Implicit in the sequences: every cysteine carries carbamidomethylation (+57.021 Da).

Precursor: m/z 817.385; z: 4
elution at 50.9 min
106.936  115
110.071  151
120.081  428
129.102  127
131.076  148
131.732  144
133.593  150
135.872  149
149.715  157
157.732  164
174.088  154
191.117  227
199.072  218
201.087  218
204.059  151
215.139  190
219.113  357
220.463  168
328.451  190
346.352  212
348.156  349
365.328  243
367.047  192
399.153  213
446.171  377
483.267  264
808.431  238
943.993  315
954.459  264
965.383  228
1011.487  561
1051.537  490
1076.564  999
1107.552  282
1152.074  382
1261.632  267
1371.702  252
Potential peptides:
1. FAEMNGWEAESEAAQLLQHLGVQEDAHQK (prob. 90%)
Molecular formula: C141H212N40O48S
Matched intensity: 50%
Bond coverage: 9 of 28
Precursor neutral mass: 3265.511 Da
Peak assignments:
  483.267 y4
  954.459 y8
  1011.487 y9
  1261.632 y11
  808.431 y14^2+
  1051.537 y19^2+
  219.113 b2
  348.156 b3
  965.383 b8
  129.102 y1-18
  1107.552 y10-17
  191.117 a2
  201.087 internal AE
  446.171 internal AEMN
  110.071 Imm-H
  120.081 Imm-F

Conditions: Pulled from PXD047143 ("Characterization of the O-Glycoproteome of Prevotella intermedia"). Biological source: Prevotella intermedia ATCC 25611 = DSM 20706. The sample: strain: ATCC 25611. The proteins had been digested by trypsin. The instrument used was Orbitrap Fusion Lumos.